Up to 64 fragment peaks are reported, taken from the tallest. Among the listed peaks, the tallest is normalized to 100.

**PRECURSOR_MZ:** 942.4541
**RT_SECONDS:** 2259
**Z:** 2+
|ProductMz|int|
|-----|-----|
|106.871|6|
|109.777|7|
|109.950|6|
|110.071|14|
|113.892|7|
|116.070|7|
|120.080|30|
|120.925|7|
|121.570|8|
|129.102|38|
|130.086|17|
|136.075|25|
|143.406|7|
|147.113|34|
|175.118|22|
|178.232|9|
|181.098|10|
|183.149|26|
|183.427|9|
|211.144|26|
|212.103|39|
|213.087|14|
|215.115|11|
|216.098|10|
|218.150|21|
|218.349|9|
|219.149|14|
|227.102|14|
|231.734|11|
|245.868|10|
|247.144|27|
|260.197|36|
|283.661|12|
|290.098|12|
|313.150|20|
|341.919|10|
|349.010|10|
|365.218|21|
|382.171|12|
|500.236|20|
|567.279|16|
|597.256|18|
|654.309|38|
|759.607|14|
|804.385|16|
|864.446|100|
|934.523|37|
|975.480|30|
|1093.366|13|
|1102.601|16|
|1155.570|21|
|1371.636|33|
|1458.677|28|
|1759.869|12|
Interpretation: LPNTSSEYQPISSDFAK - 0.99
Mods: none | Elemental formula: C83H126N20O30 | Theoretical neutral mass: 1882.8949 Da | Mass error: -0.7 ppm | Backbone bonds with an ion: 10 of 16
Interpreted peaks: 864.446 (y8), 212.103 (int(PN)), 129.102 (y1-H2O), 654.309 (y6), 147.113 (y1), 1371.636 (y12), 975.480 (y9-NH3), 120.080 (Imm-F), 1458.677 (y13), 183.149 (a2), 211.144 (b2), 136.075 (Imm-Y), 1155.570 (y10), 365.218 (y3), 218.150 (y2), 500.236 (int(PISSD)), 313.150 (int(PNT)), 130.086 (y1-NH3), 567.279 (y5), 290.098 (int(SSD)), 216.098 (int(NT))

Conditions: Species of origin: Prevotella intermedia ATCC 25611 = DSM 20706. Sample details: strain: ATCC 25611; medium: brain-heart infusion and tryptic soy broth with hemin, vitamin K and cysteine; time: 24 h growth. Proteolysis was carried out with trypsin. Instrument = Orbitrap Fusion Lumos.